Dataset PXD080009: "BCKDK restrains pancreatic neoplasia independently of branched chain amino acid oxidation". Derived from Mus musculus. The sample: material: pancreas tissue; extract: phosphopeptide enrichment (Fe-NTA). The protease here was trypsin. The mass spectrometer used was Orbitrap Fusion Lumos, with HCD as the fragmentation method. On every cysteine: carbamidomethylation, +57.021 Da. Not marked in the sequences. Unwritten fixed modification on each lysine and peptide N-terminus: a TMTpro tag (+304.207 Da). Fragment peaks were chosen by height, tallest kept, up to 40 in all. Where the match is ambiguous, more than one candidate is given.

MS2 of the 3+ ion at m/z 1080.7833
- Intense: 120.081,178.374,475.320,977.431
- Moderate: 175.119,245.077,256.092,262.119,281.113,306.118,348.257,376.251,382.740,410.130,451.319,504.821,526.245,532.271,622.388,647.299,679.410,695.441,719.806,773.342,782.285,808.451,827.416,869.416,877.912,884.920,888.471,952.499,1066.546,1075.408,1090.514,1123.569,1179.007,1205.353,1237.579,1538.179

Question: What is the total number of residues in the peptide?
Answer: 28 residues.

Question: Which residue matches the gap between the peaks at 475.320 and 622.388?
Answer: Observed 147.068, residue mass 147.068, matched to phenylalanine (F).

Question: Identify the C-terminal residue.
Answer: R, that is, arginine.

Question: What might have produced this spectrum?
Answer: AVFGESGGGGGS[+79.9663]GEDEQFLGFGS[+79.9663]DEEVR
Certainty: 99%

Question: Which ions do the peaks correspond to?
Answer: y9-H3PO4 977.431, b2 475.320, immonium F 120.081, b1 376.251, b5 808.451, y10-H3PO4 1090.514, y7-H3PO4 773.342, b3 622.388, y4 532.271, y1 175.119, y11-H3PO4 1237.579, b10 1123.569, b9 1066.546, y9 1075.408, GFG internal 262.119, b4 679.410, y5 647.299, ED internal 245.077, a1 348.257, b7 952.499

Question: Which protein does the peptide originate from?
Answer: Histone-lysine N-methyltransferase 2A (Kmt2a, P55200), residues 129 to 156.

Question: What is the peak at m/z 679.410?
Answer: The annotation at m/z 679.410 is b4, which stands for the first 4 residues (AVFG), charge 1+.